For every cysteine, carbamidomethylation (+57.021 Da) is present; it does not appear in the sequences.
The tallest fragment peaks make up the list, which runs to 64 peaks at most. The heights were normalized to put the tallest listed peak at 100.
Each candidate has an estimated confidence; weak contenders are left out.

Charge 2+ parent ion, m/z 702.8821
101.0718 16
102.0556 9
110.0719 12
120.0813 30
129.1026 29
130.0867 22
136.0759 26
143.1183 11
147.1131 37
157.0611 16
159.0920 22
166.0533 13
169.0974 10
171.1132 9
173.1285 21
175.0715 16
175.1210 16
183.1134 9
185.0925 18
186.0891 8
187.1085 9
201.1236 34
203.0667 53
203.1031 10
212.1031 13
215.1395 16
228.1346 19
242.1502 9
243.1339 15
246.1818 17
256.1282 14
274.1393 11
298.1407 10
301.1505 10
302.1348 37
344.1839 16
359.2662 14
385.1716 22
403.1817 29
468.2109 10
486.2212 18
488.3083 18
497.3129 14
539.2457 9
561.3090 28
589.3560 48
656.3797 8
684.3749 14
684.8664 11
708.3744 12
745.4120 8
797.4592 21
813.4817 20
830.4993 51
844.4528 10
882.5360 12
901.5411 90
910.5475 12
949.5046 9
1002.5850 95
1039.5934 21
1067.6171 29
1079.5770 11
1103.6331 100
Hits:
#1 SDVTTAQITELVK (99%)
Elemental formula: C60H105N15O23
Mass error: -0.8 ppm
Share of listed intensity explained: 64%
From protein: Uncharacterized protein (SMACR_12071, A0A8S8ZY69)
Location: 1151-1163
Observed mass: 1403.750 Da
Residues the ladder does not order: S1-D2, Q7-I8
Assigned peaks:
101.0718: imm. Q
102.0556: imm. E
129.1026: y1-H2O
130.0867: y1-NH3
147.1131: y1
173.1285: VT-CO internal
175.0715: a2
183.1134: VT-H2O internal
185.0925: TT-H2O internal
201.1236: VT internal
203.0667: b2
203.1031: TT internal
215.1395: IT internal
242.1502: QI internal
243.1339: EL internal
246.1818: y2
274.1393: a3
301.1505: TAQ internal
302.1348: b3
344.1839: ITE internal
359.2662: y3
385.1716: b4-H2O
403.1817: b4
486.2212: b5-H2O
488.3083: y4
589.3560: y5
830.4993: y7
901.5411: y8
1002.5850: y9
1103.6331: y10

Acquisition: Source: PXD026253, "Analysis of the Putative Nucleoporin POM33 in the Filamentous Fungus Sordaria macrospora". The sample comes from Sordaria macrospora. Conditions of this sample: material: mycelium; medium: biomalt maize medium (BMM), liquid; time: 3 days growth; extract: anti-TagRFP-T pulldown, in-gel tryptic digest. The protein sample was treated with trypsin for digestion. Which instrument? Q Exactive HF. Fragments with a clear isotope pattern were recalculated as singly charged ions.